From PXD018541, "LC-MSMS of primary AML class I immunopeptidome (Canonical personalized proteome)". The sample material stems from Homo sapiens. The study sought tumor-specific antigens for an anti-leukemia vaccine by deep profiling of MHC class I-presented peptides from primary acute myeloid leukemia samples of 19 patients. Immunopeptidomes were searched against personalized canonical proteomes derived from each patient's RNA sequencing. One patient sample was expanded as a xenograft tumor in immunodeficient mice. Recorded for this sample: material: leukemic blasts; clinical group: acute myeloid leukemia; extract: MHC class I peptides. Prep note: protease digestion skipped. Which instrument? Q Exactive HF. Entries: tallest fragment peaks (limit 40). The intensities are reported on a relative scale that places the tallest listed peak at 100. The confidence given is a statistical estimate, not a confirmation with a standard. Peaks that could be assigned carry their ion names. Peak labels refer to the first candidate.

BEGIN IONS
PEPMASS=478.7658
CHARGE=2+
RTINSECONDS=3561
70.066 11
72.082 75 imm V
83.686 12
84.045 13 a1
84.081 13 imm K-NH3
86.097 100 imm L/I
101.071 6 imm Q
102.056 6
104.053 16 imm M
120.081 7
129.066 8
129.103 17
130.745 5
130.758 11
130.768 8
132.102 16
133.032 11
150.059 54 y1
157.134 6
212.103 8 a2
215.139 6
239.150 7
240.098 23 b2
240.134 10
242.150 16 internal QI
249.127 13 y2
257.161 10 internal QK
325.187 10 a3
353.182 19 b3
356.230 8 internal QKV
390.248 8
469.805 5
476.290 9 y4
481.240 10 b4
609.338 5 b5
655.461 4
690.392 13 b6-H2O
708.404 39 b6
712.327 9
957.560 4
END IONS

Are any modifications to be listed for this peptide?
Yes: cyclisation to pyroglutamate on the N-terminus.

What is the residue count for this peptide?
8 residues.

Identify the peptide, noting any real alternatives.
[-17.0265]-QQIQKVVM
Estimated confidence: very high, 99%

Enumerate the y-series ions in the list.
y1, y2 and y4.

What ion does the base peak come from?
m/z 86.097 corresponds to imm L/I, i.e. the immonium ion of leucine or isoleucine.

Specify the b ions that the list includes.
b2, b3, b4, b5 and b6.

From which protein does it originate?
Eukaryotic initiation factor 4A-I (EIF4A1, P60842), residues 114 to 121.